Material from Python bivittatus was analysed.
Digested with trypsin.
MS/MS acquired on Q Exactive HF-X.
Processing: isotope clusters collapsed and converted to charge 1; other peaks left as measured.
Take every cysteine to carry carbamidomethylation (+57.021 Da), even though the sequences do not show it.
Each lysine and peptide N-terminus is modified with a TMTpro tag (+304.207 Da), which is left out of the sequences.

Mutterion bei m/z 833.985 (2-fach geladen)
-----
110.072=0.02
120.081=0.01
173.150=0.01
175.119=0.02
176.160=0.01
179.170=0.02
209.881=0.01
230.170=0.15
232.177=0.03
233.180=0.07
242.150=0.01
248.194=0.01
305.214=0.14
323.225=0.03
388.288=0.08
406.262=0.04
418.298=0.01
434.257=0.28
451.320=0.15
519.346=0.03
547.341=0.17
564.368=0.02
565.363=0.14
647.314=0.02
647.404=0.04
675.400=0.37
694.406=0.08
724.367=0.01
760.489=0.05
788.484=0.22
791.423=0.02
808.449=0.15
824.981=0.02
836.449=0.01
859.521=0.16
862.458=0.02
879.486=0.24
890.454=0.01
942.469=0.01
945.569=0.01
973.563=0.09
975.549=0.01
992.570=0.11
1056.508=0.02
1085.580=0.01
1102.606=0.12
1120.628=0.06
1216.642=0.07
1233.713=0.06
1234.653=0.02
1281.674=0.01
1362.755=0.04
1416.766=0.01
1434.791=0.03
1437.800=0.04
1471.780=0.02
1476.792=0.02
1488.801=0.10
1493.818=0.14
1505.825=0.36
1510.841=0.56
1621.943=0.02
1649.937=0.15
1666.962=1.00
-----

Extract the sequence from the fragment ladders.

The 2+ precursor at m/z 833.985 corresponds to a neutral mass of 1665.955 Da.

The y series goes from the C-terminus, and its starting value is water plus a proton (19.018):
y1 451.320: +432.302 = K(+304.21)
y2 565.363: +114.043 = N
y3 694.406: +129.043 = E
y4 808.449: +114.043 = N
y5 879.486: +71.037 = A
y6 992.570: +113.084 = L/I
y7 1120.628: +128.058 = Q
y8 1233.713: +113.085 = L/I
Gap between the last y ion and the whole peptide (MH+): 433.25 = E with the terminal +304.21

The b series goes from the N-terminus, and its starting value is a proton (1.007):
b1 434.257: +433.250 = E with the terminal +304.21
b2 547.341: +113.084 = L/I
b3 675.400: +128.059 = Q
b4 788.484: +113.084 = L/I
b5 859.521: +71.037 = A
b6 973.563: +114.042 = N
b7 1102.606: +129.043 = E
b8 1216.642: +114.036 = N
(MH+ - H2O) less the final b ion: 432.31 = K(+304.21)

Peptide match ELQIANENK; calc. mass 1665.955 Da. Note that the steps do not separate L from I.

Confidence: almost certain
Peak labels: y1+ = 451.320, y2+ = 565.363, y3+ = 694.406, y4+ = 808.449, y5+ = 879.486, y6+ = 992.570, y7+ = 1120.628, y8+ = 1233.713, b1+ = 434.257, b2+ = 547.341, b3+ = 675.400, b4+ = 788.484, b5+ = 859.521, b6+ = 973.563, b7+ = 1102.606, b8+ = 1216.642, y4-NH3+ = 791.423, y5-NH3+ = 862.458, y6-NH3+ = 975.549, b7-NH3+ = 1085.580, a1+ = 406.262, a2+ = 519.346, a3+ = 647.404, a4+ = 760.489, a6+ = 945.569, precursor-H2O++ = 824.981, precursor+ = 1666.962, int(LQ) = 242.150, tag ion = 305.214